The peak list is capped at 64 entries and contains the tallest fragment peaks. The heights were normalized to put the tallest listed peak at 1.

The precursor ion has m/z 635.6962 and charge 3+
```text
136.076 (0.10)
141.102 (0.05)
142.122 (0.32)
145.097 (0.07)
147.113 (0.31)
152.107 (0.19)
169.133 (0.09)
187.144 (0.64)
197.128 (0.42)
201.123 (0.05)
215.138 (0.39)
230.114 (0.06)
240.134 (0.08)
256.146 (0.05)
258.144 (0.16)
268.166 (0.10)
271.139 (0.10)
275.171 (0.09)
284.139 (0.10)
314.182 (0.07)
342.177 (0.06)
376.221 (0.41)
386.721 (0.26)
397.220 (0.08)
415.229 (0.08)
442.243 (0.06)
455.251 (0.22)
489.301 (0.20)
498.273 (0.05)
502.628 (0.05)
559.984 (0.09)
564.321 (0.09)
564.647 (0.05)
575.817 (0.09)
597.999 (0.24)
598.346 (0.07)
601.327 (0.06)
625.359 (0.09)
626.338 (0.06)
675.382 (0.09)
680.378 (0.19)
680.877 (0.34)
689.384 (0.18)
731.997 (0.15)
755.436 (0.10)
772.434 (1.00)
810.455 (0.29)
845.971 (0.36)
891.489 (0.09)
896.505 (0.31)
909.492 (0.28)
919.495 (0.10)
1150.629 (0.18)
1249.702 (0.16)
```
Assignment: LTAK[GG]QVLQHPWITQK - 0.99
Modifications: a diglycine remnant of ubiquitin on K4
Elemental formula: C87H141N25O23
Calculated mass: 1904.0632 Da
Precursor mass error: +1.9 ppm
Bond coverage: 13 of 14
Protein: Ribosomal protein S6 kinase alpha-1 (Rps6ka1, P18653)
Position in protein: 653-667
Neutral mass: 1904.067 Da
Residues the ladder does not order: L7-Q8
Marked peaks:
772.434,y6
187.144,a2
197.128,b2-H2O
376.221,y3
215.138,b2
845.971,y13(2+)
680.877,y11-NH3(2+)
147.113,y1
810.455,y12(2+)
909.492,y7
386.721,y6(2+)
597.999,y14(3+)
455.251,y7(2+)
489.301,y4
680.378,y11-H2O(2+)
1150.629,y9
689.384,y11(2+)
1249.702,y10
258.144,y2-NH3
268.166,b3-H2O
284.139,int(PW)
755.436,b6
625.359,y10(2+)
575.817,y9(2+)
275.171,y2
564.321,y13(3+)
891.489,y7-H2O
675.382,y5
397.220,int(PWI)
415.229,int(TAK[GG])
314.182,int(AK[GG])
230.114,int(TQ)
442.243,int(AK[GG]Q)
498.273,int(PWIT)
256.146,b4-NH3(2+)

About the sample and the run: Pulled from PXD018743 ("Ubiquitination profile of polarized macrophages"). Species of origin: Mus musculus. The study profiles protein ubiquitination in mouse macrophages polarized by different stimuli. Macrophages treated with PBS (control), LPS (pro-inflammatory) or IL-4 (alternative stimulation) were subjected to ubiquitin-remnant (K-ε-GG) peptide enrichment and label-free LC-MS/MS, one run per condition. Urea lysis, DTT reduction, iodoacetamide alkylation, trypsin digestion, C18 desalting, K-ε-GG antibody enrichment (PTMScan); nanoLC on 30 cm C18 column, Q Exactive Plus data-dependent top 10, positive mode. Experimental condition: material: macrophages; treatment: vehicle (PBS); extract: K-ε-GG ubiquitin remnant peptide enrichment. The digesting enzyme was trypsin. Fragmentation | HCD.